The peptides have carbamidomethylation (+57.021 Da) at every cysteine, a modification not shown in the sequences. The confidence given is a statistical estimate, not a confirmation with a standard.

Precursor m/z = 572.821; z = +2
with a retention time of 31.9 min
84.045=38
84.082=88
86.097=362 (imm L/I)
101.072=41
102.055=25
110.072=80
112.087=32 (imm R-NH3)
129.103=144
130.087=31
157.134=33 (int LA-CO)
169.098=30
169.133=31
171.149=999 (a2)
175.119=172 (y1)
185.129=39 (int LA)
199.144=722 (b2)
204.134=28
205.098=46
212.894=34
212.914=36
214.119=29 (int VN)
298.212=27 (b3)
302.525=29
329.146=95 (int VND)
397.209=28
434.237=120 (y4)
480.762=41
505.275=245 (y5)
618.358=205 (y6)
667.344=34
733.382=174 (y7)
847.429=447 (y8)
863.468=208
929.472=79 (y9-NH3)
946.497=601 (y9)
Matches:
1. VVVNDLAGTTR	0.99
Mods: none
Molecular formula: C48H85N15O17
Calculated monoisotopic mass: 1143.6248 Da
Protein: GTPase Der (der, A0A4Y4BCM1)
Observed mass: 1143.627 Da

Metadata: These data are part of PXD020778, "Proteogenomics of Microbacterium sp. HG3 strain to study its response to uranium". Sample species: Microbacterium sp. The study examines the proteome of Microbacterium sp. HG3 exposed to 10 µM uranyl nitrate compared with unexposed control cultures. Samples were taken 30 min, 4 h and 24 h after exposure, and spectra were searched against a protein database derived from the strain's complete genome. Sample details: strain: HG3. Protease for the digest: trypsin. Instrument = Q Exactive HF.